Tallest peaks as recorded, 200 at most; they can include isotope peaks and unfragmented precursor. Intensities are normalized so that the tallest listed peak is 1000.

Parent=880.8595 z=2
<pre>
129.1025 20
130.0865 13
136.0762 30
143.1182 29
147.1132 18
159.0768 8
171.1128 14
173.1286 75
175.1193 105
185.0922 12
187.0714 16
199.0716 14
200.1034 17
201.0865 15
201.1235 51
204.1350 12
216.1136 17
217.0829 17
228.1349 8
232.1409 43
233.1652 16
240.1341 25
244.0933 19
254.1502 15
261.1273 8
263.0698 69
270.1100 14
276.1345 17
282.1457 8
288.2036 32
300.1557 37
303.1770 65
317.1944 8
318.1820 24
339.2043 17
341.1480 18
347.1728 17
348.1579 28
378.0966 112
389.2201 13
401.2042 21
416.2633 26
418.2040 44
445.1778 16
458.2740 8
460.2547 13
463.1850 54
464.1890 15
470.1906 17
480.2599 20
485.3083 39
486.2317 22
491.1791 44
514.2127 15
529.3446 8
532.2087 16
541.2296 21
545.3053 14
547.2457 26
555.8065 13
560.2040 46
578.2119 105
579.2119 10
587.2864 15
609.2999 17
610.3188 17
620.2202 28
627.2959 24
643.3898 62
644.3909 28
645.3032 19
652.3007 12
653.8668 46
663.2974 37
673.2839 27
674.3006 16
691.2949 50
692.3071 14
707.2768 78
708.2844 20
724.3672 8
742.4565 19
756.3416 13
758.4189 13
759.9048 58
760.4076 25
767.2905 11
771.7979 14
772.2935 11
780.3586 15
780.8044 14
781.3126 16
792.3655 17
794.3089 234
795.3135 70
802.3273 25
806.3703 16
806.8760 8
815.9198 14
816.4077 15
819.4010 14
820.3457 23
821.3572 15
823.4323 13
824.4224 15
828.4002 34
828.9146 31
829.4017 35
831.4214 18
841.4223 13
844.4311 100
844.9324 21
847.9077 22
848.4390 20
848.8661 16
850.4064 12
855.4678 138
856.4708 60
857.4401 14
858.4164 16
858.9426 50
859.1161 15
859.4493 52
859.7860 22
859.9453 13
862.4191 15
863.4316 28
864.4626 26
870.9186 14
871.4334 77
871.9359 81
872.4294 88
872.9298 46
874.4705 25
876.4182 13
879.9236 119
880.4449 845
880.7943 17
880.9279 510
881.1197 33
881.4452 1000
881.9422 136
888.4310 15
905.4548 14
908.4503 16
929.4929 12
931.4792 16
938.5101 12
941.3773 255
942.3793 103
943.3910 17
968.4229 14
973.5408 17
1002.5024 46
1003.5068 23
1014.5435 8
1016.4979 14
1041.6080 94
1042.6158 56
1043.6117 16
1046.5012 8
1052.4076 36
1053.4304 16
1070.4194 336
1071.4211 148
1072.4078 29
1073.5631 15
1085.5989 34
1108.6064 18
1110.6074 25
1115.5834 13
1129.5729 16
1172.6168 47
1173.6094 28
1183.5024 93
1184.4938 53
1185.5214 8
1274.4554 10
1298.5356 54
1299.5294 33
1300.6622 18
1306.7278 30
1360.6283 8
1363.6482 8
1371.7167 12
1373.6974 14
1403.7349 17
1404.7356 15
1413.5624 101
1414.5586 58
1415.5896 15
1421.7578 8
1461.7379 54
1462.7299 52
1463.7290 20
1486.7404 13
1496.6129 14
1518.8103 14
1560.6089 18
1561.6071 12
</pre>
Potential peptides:
1. SLM(ox)DDIEFSC(cam)EDAGR (confidence 0.99)
Monoisotopic mass: 1759.7029 Da
Mass error: +0.9 ppm
Intensity explained: 32%
Bonds covered: 13 of 14
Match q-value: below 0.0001
Stretches of unproven order: S1-L2
Ion assignments: internal-DA-CO = 159.0768, a2 = 173.1286, y1 = 175.1193, internal-DA = 187.0714, b2 = 201.1235, y2 = 232.1409, internal-DAG = 244.0933, internal-LM(ox) = 261.1273, internal-M(ox)D = 263.0698, y3 = 303.1770, b3 = 348.1579, internal-M(ox)DD = 378.0966, y4 = 418.2040, b4-H2O = 445.1778, b4 = 463.1850, b4 13C = 464.1890, internal-LM(ox)DD = 491.1791, b5-CH4SO = 514.2127, y5 = 547.2457, b5-H2O = 560.2040, b5 = 578.2119, b5 13C = 579.2119, b6-CH4SO = 627.2959, a6 = 663.2974, b6-H2O = 673.2839, b6 = 691.2949, y6 = 707.2768, y6 13C = 708.2844, b7-CH4SO = 756.3416, y13-H2O++ = 771.7979, y13-H2O++ 13C = 772.2935, y13++ = 780.8044, y13++ 13C = 781.3126, y7 = 794.3089, y7 13C = 795.3135, b7-H2O = 802.3273, b7 = 820.3457, y8 = 941.3773, y8 13C = 942.3793, y8 13C2 = 943.3910, y9-H2O = 1052.4076, y9 = 1070.4194, y9 13C = 1071.4211, y10 = 1183.5024, y11 = 1298.5356, y11 13C = 1299.5294, y12 = 1413.5624, y12 13C = 1414.5586

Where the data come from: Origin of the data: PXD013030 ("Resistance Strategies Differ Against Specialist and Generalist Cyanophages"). Sample details: organism: Synechococcus; treatment: cyanophage infection. The digest was prepared with trypsin. Run on Q Exactive, fragmented with HCD.